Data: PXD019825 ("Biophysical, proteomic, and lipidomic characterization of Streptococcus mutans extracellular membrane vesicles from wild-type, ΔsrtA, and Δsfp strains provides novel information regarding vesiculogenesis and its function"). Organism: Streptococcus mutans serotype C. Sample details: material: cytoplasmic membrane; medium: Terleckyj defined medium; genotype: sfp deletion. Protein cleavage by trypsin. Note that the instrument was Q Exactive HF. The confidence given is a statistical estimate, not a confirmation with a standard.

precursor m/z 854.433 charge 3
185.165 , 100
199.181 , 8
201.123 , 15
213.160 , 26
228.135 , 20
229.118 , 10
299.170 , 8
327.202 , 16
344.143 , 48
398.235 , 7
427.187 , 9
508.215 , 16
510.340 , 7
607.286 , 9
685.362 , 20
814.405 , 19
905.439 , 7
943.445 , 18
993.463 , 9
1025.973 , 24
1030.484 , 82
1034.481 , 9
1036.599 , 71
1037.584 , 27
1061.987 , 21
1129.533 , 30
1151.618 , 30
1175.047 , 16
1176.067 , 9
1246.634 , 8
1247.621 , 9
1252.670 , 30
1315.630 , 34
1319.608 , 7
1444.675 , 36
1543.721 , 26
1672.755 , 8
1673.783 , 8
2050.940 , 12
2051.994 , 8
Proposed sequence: VIGGIAPSGHEVEWVSEESYFLR, 0.90
Formula: C117H173N29O36
Theoretical neutral mass: 2560.2598 Da
Explained intensity: 63%
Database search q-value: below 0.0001
Protein: Methionine--tRNA ligase (metG, A0AAX1K2M5)
Residues the ladder does not order: V1-I2, I5-A6, P7-G9, S19-R23
Fragment assignments: 185.165 [a2], 1030.484 [y8], 1444.675 [y11], 1315.630 [y10], 1129.533 [y9], 1543.721 [y12], 213.160 [b2], 1025.973 [y17++], 228.135 [internal IGG], 685.362 [y5], 814.405 [y6], 943.445 [y7], 327.202 [b4], 1175.047 [y21++], 508.215 [internal PSGHE], 201.123 [internal EV-CO], 2050.940 [y17], 229.118 [internal EV], 1246.634 [b13], 1672.755 [y13], 299.170 [internal GGIA], 905.439 [y14++]